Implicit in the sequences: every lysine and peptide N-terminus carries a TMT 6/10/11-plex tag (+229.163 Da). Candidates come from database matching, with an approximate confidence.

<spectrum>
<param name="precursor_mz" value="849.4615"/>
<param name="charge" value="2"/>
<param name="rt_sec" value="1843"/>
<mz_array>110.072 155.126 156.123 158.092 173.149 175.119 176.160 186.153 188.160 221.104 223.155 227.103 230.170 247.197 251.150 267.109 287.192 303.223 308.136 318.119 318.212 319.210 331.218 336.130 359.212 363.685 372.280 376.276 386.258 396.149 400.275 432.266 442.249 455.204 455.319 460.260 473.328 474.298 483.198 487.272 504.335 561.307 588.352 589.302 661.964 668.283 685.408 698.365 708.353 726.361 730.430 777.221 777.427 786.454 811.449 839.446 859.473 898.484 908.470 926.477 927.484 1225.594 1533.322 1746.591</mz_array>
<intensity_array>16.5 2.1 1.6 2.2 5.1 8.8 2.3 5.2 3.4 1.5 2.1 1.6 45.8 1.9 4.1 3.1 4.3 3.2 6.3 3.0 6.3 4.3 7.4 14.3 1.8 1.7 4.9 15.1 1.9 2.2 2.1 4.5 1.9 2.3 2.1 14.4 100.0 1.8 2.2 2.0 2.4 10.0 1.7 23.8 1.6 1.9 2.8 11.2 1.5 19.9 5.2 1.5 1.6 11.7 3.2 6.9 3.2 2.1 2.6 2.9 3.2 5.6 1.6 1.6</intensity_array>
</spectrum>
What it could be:
1. TEEHLSSPDPK (confident, 99%)
Modifications: only the fixed ones | Mass error: +2.8 ppm | Explained intensity: 72% | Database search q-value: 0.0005 | From protein: TMEM205-like domain-containing protein (KIW84_074683, A0A9D4ZYX6) | Residues: 458-468 | Taxon: Pisum sativum | Precursor neutral mass: 1696.908 Da | Residues whose order the peaks leave open: none
Labelled peaks: 376.276 -> y1, 473.328 -> y2, 588.352 -> y3, 685.408 -> y4, 859.473 -> y6, 331.218 -> b1, 460.260 -> b2, 589.302 -> b3, 726.361 -> b4, 839.446 -> b5, 926.477 -> b6, 1225.594 -> b9, 455.319 -> y2-H2O, 442.249 -> b2-H2O, 708.353 -> b4-H2O, 908.470 -> b6-H2O, 303.223 -> a1, 432.266 -> a2, 561.307 -> a3, 698.365 -> a4, 811.449 -> a5, 898.484 -> a6, 223.155 -> int HL-CO, 251.150 -> int HL, 267.109 -> int EH, 396.149 -> int EEH, 110.072 -> H immonium, 230.170 -> whole tag, 927.484 -> b6 iso1

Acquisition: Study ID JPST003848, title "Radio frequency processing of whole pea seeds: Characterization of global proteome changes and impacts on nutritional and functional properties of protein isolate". The sample analysed here came from Lathyrus oleraceus subsp. oleraceus. Sample conditions: material: seed protein isolate. The sample was digested using trypsin. MS instrument: Q Exactive | fragmentation: HCD.